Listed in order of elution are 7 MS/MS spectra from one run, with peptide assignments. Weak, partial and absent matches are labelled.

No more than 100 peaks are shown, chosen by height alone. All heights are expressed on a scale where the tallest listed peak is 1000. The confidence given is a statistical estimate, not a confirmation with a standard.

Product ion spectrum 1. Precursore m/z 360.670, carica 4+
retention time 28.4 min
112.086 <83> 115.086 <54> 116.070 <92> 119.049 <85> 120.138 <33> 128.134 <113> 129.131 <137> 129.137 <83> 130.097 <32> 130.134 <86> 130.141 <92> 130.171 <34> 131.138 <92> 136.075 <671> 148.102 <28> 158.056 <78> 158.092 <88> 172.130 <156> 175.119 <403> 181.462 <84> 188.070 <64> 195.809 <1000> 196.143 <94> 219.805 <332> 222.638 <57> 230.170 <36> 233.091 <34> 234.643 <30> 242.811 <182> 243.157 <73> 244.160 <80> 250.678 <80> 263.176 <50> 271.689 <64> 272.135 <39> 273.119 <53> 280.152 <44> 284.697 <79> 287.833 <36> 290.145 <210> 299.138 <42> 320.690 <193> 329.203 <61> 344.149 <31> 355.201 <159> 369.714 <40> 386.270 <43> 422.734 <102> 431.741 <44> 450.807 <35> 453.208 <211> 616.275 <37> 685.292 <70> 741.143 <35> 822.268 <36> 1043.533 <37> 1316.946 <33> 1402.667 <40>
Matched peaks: 175.119 -> y1 +R | 290.145 -> y2 +D | 453.208 -> y3 +Y | 616.275 -> y4 +Y | 386.270 -> b1 +[+229.1629]-R | 271.689 -> b2^2+ +R | 181.462 -> b2^3+ | 329.203 -> b3^2+ +D | 219.805 -> b3^3+ | 158.092 -> y1-NH3 | 272.135 -> y2-H2O | 273.119 -> y2-NH3 | 685.292 -> y5-H3PO4 | 263.176 -> b2-NH3^2+ | 320.690 -> b3-NH3^2+ | 112.086 -> immonium R-NH3 | 136.075 -> immonium Y | 230.170 -> whole tag | 128.134 -> tag reporter | 129.131 -> tag reporter | 129.137 -> tag reporter | 130.134 -> tag reporter | 130.141 -> tag reporter | 131.138 -> tag reporter
Likeliest peptide: [+229.1629]-RRDS[+79.9663]YYDR
Certainty: 98%
Theoretical neutral mass: 1438.6557 Da | Protein match: Transformer-2 protein homolog alpha (TRA2A, Q13595) | Position in protein: 233-240

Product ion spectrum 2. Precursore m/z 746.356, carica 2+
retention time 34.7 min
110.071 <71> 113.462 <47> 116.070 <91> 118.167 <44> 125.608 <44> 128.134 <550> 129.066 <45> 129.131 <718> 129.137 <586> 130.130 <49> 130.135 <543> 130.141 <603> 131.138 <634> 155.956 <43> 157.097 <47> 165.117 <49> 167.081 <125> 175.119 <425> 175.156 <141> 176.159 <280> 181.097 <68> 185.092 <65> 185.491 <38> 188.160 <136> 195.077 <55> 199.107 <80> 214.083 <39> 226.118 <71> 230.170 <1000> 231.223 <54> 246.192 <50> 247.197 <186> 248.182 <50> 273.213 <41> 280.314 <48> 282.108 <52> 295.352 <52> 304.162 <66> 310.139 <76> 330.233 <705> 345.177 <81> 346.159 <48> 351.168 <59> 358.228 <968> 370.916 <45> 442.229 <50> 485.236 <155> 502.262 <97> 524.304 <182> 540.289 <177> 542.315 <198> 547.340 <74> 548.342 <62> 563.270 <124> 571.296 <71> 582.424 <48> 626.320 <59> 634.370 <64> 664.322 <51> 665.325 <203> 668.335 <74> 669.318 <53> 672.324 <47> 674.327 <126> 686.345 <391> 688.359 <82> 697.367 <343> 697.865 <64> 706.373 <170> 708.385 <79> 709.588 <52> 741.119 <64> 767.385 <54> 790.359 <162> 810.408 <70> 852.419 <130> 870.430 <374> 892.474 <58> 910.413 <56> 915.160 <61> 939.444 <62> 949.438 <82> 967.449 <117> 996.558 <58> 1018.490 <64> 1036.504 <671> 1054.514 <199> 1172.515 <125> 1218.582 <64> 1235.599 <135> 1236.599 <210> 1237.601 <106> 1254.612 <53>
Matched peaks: 175.119 -> y1 +R | 304.162 -> y2 +E | 502.262 -> y4 +PT | 686.345 -> y6 +PS | 870.430 -> y8 +PS | 358.228 -> b1 +[+229.1629]-Q | 485.236 -> y4-NH3 | 668.335 -> y6-H2O | 669.318 -> y6-NH3 | 852.419 -> y8-H2O | 939.444 -> y9-H3PO4 | 1036.504 -> y10-H3PO4 | 524.304 -> b3-H3PO4 | 708.385 -> b5-H3PO4 | 892.474 -> b7-H3PO4 | 330.233 -> a1 | 697.367 -> parent-H3PO4^2+ | 157.097 -> internal PS-CO | 167.081 -> internal PS-H2O | 181.097 -> internal PT-H2O | 185.092 -> internal PS | 199.107 -> internal PT | 230.170 -> whole tag | 128.134 -> tag reporter | 129.131 -> tag reporter | 129.137 -> tag reporter | 130.130 -> tag reporter | 130.135 -> tag reporter | 130.141 -> tag reporter | 131.138 -> tag reporter | 697.865 -> parent-H3PO4^2+ isotope
Likeliest peptide: [+229.1629]-QPS[+79.9663]PSPSPTER
Certainty: 65%
Could also be: [+229.1629]-QPSPS[+79.9663]PSPTER 35%
The site of the modification is ambiguous.
Protein match: Protein PML (PML, P29590) | Position in protein: 34-44

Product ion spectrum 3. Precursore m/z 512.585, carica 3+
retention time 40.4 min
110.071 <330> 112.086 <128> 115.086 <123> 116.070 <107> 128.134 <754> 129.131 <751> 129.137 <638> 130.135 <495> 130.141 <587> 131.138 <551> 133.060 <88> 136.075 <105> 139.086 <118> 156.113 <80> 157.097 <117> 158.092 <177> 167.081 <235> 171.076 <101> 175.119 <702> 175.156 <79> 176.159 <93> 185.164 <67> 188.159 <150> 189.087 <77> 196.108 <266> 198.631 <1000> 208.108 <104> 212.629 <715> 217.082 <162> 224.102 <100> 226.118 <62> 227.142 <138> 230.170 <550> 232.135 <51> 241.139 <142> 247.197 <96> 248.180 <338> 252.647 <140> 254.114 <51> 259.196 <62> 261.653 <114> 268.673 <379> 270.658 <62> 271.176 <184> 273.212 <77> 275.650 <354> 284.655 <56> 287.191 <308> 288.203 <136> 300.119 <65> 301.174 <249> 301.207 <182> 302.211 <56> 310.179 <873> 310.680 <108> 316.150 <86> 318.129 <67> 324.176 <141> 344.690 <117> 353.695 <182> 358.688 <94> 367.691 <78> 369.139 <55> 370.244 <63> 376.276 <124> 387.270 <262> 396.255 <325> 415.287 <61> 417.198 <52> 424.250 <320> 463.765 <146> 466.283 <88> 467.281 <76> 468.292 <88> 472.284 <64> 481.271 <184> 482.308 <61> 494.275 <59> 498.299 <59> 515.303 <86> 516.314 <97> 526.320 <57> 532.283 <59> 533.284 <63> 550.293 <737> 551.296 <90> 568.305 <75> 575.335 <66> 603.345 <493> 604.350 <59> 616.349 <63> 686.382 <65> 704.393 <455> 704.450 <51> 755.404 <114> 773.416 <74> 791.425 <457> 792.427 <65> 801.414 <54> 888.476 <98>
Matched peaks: 175.119 -> y1 +R | 288.203 -> y2 +L | 387.270 -> y3 +V | 516.314 -> y4 +E | 603.345 -> y5 +S | 704.393 -> y6 +T | 791.425 -> y7 +S | 888.476 -> y8 +P | 287.191 -> b1 +[+229.1629]-G | 424.250 -> b2 +H | 212.629 -> b2^2+ | 481.271 -> b3 +G | 241.139 -> b3^2+ | 158.092 -> y1-NH3 | 271.176 -> y2-NH3 | 370.244 -> y3-NH3 | 498.299 -> y4-H2O | 686.382 -> y6-H2O | 773.416 -> y7-H2O | 232.135 -> b3-H2O^2+ | 550.293 -> b4-H3PO4 | 275.650 -> b4-H3PO4^2+ | 324.176 -> b5-H3PO4^2+ | 367.691 -> b6-H3PO4^2+ | 259.196 -> a1 | 396.255 -> a2 | 171.076 -> internal ST-H2O | 189.087 -> internal ST | 217.082 -> internal SE | 300.119 -> internal TSE-H2O | 316.150 -> internal SEV | 318.129 -> internal TSE | 417.198 -> internal TSEV | 110.071 -> immonium H | 112.086 -> immonium R-NH3 | 230.170 -> whole tag | 128.134 -> tag reporter | 129.131 -> tag reporter | 129.137 -> tag reporter | 130.135 -> tag reporter | 130.141 -> tag reporter | 131.138 -> tag reporter | 551.296 -> b4-H3PO4 isotope | 604.350 -> y5 isotope | 792.427 -> y7 isotope
Likeliest peptide: [+229.1629]-GHGS[+79.9663]PSTSEVLR
Certainty: 99%
Theoretical neutral mass: 1534.7344 Da | Protein match: GPI ethanolamine phosphate transferase 2, catalytic subunit (PIGG, Q5H8A4) | Position in protein: 636-647

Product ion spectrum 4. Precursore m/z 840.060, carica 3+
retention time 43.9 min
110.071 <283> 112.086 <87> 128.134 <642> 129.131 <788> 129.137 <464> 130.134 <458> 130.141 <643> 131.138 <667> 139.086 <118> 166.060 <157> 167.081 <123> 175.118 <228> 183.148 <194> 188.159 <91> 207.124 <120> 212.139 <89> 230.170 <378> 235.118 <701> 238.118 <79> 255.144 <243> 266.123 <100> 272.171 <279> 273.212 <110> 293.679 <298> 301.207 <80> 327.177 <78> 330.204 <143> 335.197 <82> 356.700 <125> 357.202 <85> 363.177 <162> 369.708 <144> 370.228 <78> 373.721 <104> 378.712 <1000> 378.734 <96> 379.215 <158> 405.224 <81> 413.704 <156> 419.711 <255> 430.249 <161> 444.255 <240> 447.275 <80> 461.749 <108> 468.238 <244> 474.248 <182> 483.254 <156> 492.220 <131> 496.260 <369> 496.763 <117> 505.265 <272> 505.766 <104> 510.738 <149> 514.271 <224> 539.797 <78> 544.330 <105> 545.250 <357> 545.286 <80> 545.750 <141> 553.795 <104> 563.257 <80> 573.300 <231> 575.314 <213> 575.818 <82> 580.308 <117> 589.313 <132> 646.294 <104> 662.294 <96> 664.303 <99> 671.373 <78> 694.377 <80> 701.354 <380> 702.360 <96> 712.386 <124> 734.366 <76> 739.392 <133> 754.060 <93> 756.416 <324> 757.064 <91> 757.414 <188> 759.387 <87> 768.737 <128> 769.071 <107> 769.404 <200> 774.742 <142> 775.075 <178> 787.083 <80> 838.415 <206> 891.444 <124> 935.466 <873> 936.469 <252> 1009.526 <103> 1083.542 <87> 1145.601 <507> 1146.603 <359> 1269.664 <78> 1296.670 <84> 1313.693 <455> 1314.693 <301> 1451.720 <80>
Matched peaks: 175.118 -> y1 +R | 272.171 -> y2 +P | 444.255 -> y4 +AT | 573.300 -> y5 +E | 701.354 -> y6 +Q | 838.415 -> y7 +H | 419.711 -> y7^2+ | 935.466 -> y8 +P | 468.238 -> y8^2+ | 1145.601 -> y10 +PL | 1313.693 -> y12 +PA | 301.207 -> b1 +[+229.1629]-A | 430.249 -> b2 +E | 293.679 -> b3^2+ +R | 255.144 -> y2-NH3 | 1296.670 -> y12-NH3 | 335.197 -> b4-H2O^2+ | 756.416 -> b5-H3PO4 | 378.712 -> b5-H3PO4^2+ | 510.738 -> b7-H3PO4^2+ | 273.212 -> a1 | 207.124 -> internal PH-CO | 235.118 -> internal PH | 266.123 -> internal HQ | 363.177 -> internal PHQ | 492.220 -> internal PHQE | 563.257 -> internal PHQEA | 664.303 -> internal PHQEAT | 702.360 -> internal PLPHQE | 110.071 -> immonium H | 112.086 -> immonium R-NH3 | 230.170 -> whole tag | 128.134 -> tag reporter | 129.131 -> tag reporter | 129.137 -> tag reporter | 130.134 -> tag reporter | 130.141 -> tag reporter | 131.138 -> tag reporter | 379.215 -> b5-H3PO4^2+ isotope | 757.414 -> b5-H3PO4 isotope | 936.469 -> y8 isotope | 1146.603 -> y10 isotope | 1314.693 -> y12 isotope
Likeliest peptide: [+229.1629]-AERTS[+79.9663]PS[+79.9663]SPAPLPHQEATPR
Certainty: 45%
Could also be: [+229.1629]-AERT[+79.9663]SPS[+79.9663]SPAPLPHQEATPR 35%; [+229.1629]-AERTS[+79.9663]PSS[+79.9663]PAPLPHQEATPR 10%; [+229.1629]-AERT[+79.9663]SPSS[+79.9663]PAPLPHQEATPR 10%
The site of the modification is ambiguous.
Protein match: Anion exchange protein 2 (SLC4A2, P04920) | Position in protein: 166-185

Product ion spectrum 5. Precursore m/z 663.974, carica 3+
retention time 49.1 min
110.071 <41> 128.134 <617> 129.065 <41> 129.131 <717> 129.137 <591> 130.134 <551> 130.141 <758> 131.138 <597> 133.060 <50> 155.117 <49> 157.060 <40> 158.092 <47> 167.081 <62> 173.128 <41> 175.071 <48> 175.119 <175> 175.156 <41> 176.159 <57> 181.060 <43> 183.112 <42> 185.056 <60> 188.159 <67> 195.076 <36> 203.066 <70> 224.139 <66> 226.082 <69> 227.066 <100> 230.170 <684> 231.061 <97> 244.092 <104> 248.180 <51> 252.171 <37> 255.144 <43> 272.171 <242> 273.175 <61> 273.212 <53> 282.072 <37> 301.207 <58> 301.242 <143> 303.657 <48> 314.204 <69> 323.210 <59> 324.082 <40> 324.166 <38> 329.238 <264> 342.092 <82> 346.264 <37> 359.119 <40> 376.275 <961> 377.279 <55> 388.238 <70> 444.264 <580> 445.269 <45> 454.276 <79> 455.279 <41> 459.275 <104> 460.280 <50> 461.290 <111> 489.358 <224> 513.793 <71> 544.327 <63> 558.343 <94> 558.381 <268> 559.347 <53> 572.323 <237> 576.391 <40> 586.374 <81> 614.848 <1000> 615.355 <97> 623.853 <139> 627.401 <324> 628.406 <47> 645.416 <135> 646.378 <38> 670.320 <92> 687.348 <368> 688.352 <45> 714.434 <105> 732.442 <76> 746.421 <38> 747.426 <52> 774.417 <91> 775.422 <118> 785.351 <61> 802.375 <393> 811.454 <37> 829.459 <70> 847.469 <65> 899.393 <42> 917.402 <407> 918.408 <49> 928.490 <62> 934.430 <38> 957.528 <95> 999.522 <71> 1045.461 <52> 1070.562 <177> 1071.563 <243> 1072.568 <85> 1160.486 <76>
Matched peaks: 376.275 -> y1 +K[+229.1629] | 489.358 -> y2 +L | 329.238 -> b1 +[+229.1629]-V | 444.264 -> b2 +D | 572.323 -> b3 +Q | 687.348 -> b4 +D | 802.375 -> b5 +D | 917.402 -> b6 +D | 1045.461 -> b7 +Q | 1160.486 -> b8 +D | 558.381 -> y3-H3PO4 | 645.416 -> y4-H3PO4 | 323.210 -> y4-H3PO4^2+ | 732.442 -> y5-H3PO4 | 847.469 -> y6-H3PO4 | 670.320 -> b4-NH3 | 785.351 -> b5-NH3 | 899.393 -> b6-H2O | 301.242 -> a1 | 544.327 -> a3 | 157.060 -> internal SS-H2O | 175.071 -> internal SS | 185.056 -> internal DS-H2O | 203.066 -> internal DS | 231.061 -> internal DD | 244.092 -> internal DQ | 359.119 -> internal DQD | 230.170 -> whole tag | 128.134 -> tag reporter | 129.131 -> tag reporter | 129.137 -> tag reporter | 130.134 -> tag reporter | 130.141 -> tag reporter | 131.138 -> tag reporter | 377.279 -> y1 isotope | 445.269 -> b2 isotope | 688.352 -> b4 isotope | 918.408 -> b6 isotope
Likeliest peptide: [+229.1629]-VDQDDDQDSSS[+79.9663]LK[+229.1629]
Certainty: 50%
Could also be: [+229.1629]-VDQDDDQDSS[+79.9663]SLK[+229.1629] 45%
The site of the modification is ambiguous.
Protein match: RING finger protein 214 (RNF214, Q8ND24) | Position in protein: 186-198

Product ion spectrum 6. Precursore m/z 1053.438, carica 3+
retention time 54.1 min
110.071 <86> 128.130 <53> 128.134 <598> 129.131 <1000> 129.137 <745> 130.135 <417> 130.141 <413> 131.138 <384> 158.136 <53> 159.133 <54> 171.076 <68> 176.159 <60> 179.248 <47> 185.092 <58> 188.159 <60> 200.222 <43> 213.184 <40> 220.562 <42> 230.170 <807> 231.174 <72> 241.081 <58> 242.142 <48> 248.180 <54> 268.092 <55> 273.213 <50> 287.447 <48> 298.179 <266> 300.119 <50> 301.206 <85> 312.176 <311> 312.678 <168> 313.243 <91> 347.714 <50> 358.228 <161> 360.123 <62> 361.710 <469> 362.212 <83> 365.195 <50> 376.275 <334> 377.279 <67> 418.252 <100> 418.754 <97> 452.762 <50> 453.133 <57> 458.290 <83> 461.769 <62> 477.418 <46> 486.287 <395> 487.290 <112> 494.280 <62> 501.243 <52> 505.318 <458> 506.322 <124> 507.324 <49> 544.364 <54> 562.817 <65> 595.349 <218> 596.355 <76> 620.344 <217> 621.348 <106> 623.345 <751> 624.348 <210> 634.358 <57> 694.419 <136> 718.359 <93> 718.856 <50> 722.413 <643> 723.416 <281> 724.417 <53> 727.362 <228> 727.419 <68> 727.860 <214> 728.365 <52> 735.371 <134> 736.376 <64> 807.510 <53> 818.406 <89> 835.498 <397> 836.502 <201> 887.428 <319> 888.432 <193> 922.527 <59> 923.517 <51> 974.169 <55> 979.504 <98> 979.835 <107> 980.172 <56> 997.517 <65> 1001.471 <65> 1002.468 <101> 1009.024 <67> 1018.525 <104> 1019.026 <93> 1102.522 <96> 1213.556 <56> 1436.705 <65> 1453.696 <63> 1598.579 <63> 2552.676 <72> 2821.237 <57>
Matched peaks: 376.275 -> y1 +K[+229.1629] | 505.318 -> y2 +E | 620.344 -> y3 +D | 735.371 -> y4 +D | 358.228 -> b1 +[+229.1629]-Q | 486.287 -> b2 +Q | 623.345 -> b3 +H | 312.176 -> b3^2+ | 722.413 -> b4 +V | 361.710 -> b4^2+ | 835.498 -> b5 +I | 418.252 -> b5^2+ | 922.527 -> b6 +S | 461.769 -> b6^2+ | 727.362 -> b11^2+ | 818.406 -> y5-H3PO4 | 452.762 -> b6-H2O^2+ | 458.290 -> a2 | 595.349 -> a3 | 694.419 -> a4 | 365.195 -> internal QHV | 110.071 -> immonium H | 230.170 -> whole tag | 128.130 -> tag reporter | 128.134 -> tag reporter | 129.131 -> tag reporter | 129.137 -> tag reporter | 130.135 -> tag reporter | 130.141 -> tag reporter | 131.138 -> tag reporter | 231.174 -> whole tag isotope | 312.678 -> b3^2+ isotope | 362.212 -> b4^2+ isotope | 377.279 -> y1 isotope | 418.754 -> b5^2+ isotope | 487.290 -> b2 isotope | 506.322 -> y2 isotope | 507.324 -> y2 2nd isotope | 596.355 -> a3 isotope | 621.348 -> y3 isotope | 624.348 -> b3 isotope | 723.416 -> b4 isotope | 724.417 -> b4 2nd isotope | 727.860 -> b11^2+ isotope | 728.365 -> b11^2+ 2nd isotope | 736.376 -> y4 isotope | 836.502 -> b5 isotope
Likeliest peptide: [+229.1629]-QQHVISTEEGDM[+15.9949]METNS[+79.9663]T[+79.9663]DDEK[+229.1629]
Certainty: 55%
Could also be: [+229.1629]-QQHVISTEEGDM[+15.9949]MET[+79.9663]NST[+79.9663]DDEK[+229.1629] 30%; [+229.1629]-QQHVISTEEGDM[+15.9949]MET[+79.9663]NS[+79.9663]TDDEK[+229.1629] 5%; [+229.1629]-QQHVISTEEGDMM[+15.9949]ET[+79.9663]NS[+79.9663]TDDEK[+229.1629] 5%
The site of the modification is ambiguous.
Protein match: Histone deacetylase complex subunit SAP130 (SAP130, Q9H0E3) | Position in protein: 839-860

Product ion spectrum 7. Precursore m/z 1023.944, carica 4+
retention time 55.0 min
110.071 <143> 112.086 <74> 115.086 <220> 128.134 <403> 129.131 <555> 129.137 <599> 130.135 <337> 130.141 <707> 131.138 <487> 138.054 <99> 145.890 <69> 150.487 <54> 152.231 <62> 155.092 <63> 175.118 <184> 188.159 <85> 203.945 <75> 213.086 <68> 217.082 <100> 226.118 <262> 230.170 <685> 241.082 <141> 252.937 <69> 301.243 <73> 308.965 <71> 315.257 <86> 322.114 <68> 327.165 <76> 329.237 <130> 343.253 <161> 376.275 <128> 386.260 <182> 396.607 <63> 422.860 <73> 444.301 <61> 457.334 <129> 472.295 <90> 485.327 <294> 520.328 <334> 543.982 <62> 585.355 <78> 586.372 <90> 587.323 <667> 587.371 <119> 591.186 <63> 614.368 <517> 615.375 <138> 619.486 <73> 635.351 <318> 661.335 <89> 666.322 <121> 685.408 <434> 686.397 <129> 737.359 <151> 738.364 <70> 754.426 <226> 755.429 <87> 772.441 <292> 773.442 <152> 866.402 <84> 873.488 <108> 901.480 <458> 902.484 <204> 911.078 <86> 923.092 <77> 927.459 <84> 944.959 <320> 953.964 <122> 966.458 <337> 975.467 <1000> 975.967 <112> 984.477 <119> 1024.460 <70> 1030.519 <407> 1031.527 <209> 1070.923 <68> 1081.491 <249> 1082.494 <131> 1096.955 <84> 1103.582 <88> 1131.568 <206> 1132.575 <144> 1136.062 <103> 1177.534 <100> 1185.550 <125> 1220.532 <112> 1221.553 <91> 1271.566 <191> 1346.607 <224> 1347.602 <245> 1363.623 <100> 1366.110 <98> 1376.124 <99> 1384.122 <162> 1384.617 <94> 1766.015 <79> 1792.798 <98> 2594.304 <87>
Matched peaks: no assignments
Likeliest peptide: no peptide assigned

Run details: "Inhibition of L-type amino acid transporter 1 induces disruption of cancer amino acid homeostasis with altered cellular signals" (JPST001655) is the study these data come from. Sample organism: Homo sapiens. Sample details: material: biliary tract cancer cells; strain: KKU-100; time: 30 min; extract: Fe(III)-IMAC phosphopeptide enrichment. Proteolytic enzyme: trypsin. Acquisition instrument: Q Exactive.